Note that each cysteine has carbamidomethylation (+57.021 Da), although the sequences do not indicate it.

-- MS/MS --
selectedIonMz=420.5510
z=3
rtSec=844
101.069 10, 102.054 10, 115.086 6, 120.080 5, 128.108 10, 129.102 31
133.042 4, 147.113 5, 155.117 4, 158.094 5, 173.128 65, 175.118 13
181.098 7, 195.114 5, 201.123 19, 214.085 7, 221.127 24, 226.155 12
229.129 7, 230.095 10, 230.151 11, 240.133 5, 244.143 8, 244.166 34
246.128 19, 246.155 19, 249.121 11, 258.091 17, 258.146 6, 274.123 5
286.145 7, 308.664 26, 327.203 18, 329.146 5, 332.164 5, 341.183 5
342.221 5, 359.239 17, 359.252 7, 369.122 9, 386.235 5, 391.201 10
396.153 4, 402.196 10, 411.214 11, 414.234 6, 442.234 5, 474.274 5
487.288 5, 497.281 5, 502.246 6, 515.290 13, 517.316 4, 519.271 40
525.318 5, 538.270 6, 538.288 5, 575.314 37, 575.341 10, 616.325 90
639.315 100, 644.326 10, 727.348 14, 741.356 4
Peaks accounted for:
175.118  y1
246.155  y2
359.239  y3
519.271  y4
616.325  y5
308.664  y5 2+
230.151  b2
402.196  b4
515.290  b5
258.146  b5 2+
644.326  b6
158.094  y1-NH3
229.129  y2-NH3
342.221  y3-NH3
502.246  y4-NH3
727.348  y6-H2O
497.281  b5-H2O
487.288  a5
286.145  int N[Deamidated]GI
414.234  int KN[Deamidated]GI
102.054  imm(E)
133.042  imm(C(cam))
Sequences that fit: {"TKN[Deamidated]GIEPCIAR": "very likely, 95%"}
Modifications: deamidation on N3
Chemical formula: C52H90N16O18S
Calculated monoisotopic mass: 1258.6340 Da
Share of listed intensity explained: 36%
Neutral mass: 1258.631 Da
Residues whose order the peaks leave open: T1-K2, N3-G4

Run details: Digestion enzyme: trypsin. Instrument = TripleTOF 5600.